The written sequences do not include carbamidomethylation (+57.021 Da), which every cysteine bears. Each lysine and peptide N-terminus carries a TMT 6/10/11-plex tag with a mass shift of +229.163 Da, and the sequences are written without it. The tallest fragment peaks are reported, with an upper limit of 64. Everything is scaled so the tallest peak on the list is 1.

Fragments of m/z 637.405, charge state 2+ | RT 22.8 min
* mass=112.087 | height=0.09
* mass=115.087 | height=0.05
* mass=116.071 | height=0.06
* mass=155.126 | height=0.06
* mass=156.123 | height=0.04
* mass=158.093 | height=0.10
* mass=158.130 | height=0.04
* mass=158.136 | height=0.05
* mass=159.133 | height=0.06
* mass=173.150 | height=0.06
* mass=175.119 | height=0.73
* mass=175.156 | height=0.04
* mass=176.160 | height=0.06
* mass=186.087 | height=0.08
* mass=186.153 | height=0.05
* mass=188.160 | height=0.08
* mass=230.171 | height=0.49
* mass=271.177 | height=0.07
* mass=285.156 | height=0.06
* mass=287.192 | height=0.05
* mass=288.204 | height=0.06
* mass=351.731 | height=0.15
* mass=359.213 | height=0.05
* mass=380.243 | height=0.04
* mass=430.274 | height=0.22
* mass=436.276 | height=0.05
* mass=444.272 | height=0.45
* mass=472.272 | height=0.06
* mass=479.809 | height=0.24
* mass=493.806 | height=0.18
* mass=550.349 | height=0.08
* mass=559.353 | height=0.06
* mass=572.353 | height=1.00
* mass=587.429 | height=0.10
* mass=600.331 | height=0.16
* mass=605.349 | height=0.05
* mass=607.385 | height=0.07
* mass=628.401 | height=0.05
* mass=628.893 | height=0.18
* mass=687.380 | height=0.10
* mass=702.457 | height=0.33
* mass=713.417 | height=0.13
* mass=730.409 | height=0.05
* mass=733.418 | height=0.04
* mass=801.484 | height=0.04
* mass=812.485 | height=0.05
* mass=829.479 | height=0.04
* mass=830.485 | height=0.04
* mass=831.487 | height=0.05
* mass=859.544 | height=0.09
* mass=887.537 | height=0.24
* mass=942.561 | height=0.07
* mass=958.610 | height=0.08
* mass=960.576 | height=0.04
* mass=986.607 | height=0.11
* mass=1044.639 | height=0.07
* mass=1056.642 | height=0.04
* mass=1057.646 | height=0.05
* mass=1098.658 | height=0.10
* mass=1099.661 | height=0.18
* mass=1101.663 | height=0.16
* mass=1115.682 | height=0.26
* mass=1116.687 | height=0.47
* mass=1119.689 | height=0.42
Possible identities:
1. KDGQVLR (99%)
PTMs: only the fixed ones
Molecular formula: C50[13C]8H102N14[15N]2O15
Calculated mass: 1272.7920 Da
Matched intensity: 53%
Backbone bonds with an ion: 5 of 6
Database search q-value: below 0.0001
Species: Mus musculus
Order not shown by the fragments: G3-Q4
Peak annotations: R-NH3 immonium = 112.087, y1-NH3 = 158.093, y1 = 175.119, int(GQ) = 186.087, cleaved tag = 230.171, y2-NH3 = 271.177, int(GQV) = 285.156, y2 = 288.204, b4(2+) = 444.272, b5(2+) = 493.806, b6(2+) = 550.349, y5 = 572.353, b1 = 587.429, p-H2O(2+) = 628.401, p-NH3(2+) = 628.893, y6 = 687.380, b2 = 702.457, a4 = 859.544, b4 = 887.537, a5 = 958.610, b5 = 986.607

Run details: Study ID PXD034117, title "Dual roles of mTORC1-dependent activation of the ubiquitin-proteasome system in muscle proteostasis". Species of origin: Mus musculus. For digestion, trypsin was used. Instrument of acquisition: Q Exactive HF.